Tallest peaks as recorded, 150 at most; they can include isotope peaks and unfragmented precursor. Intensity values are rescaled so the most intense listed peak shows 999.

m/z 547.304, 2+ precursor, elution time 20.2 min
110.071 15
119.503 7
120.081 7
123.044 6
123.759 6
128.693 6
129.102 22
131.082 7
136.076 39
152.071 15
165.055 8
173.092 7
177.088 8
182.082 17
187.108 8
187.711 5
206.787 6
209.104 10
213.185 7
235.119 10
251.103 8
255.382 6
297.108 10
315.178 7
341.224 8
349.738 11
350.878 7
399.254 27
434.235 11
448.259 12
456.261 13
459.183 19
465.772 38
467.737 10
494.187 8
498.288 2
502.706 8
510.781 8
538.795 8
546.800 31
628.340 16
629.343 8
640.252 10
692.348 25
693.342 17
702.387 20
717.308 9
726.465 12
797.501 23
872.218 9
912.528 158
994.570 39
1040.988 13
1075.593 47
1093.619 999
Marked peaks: 182.082 y1+ +Y, 297.108 y2+ +D, 726.465 b6+, 797.501 b7+ +A, 399.254 b7++, 912.528 b8+ +D, 448.259 b8-NH3++, 538.795 p-NH3++, 136.076 imm. Y
Peptide call: KARKEIADY
Conf.: high
Close rivals: -
Modified residues: none | Chemical formula: C48H80N14O15 | Calculated monoisotopic mass: 1092.5928 Da | Matched intensity: 16% | Bonds covered: 3 of 8 | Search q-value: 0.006 | Protein: IST1 homolog (IST1, P53990) | Protein positions: 35-43 | Residues whose order the peaks leave open: K1-I6

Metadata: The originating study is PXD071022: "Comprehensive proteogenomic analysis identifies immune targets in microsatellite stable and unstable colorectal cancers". Sample organism: Homo sapiens. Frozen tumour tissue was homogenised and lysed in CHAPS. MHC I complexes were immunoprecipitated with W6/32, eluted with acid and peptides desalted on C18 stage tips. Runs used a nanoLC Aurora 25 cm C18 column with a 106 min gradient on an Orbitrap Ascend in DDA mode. No protease was used to prepare these peptides. For these measurements the instrument was Orbitrap Ascend.